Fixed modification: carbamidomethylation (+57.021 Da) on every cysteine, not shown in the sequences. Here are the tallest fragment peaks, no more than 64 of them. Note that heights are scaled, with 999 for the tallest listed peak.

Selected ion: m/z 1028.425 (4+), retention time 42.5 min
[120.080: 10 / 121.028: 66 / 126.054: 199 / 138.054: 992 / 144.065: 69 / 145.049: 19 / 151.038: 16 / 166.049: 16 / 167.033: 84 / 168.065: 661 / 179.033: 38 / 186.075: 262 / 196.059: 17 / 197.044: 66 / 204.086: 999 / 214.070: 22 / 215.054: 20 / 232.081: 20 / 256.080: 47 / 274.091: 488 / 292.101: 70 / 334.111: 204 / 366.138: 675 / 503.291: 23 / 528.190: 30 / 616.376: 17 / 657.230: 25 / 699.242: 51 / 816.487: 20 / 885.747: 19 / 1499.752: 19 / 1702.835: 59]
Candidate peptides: {"CVYN(HexNAc6Hex5NeuAc2)FSILTVQR": "90%"}
Chemical formula: C167H268N26O90S
Monoisotopic mass: 4109.6914 Da
Bonds covered: 3 of 11
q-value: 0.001
Protein's organism: Equus caballus
Measured neutral mass: 4109.671 Da
Peak identities: 120.08 [immonium F], 138.05 [oxonium HexNAc fragment], 144.07 [oxonium HexNAc fragment], 168.07 [oxonium HexNAc-2H2O], 186.08 [oxonium HexNAc-H2O], 204.09 [oxonium HexNAc], 274.09 [oxonium NeuAc-H2O], 292.10 [oxonium NeuAc], 366.14 [oxonium HexHexNAc], 503.29 [y4+], 528.19 [oxonium Hex2HexNAc], 616.38 [y5+], 657.23 [oxonium HexHexNAcNeuAc], 816.49 [y7+], 1499.75 [Y0+], 1702.84 [Y1+]

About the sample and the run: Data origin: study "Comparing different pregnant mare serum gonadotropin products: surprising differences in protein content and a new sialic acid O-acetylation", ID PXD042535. The sample is from Equus caballus. The study compares the protein composition and the site-specific N-glycosylation of four commercial pregnant mare serum gonadotropin (equine chorionic gonadotropin) products by proteomics. Each product is one run, analysed for protein identification and glycopeptides. Sample details: material: pregnant mare serum gonadotropin product; product: company B. The proteins underwent trypsin digestion. Measurements were performed with Q Exactive as the instrument.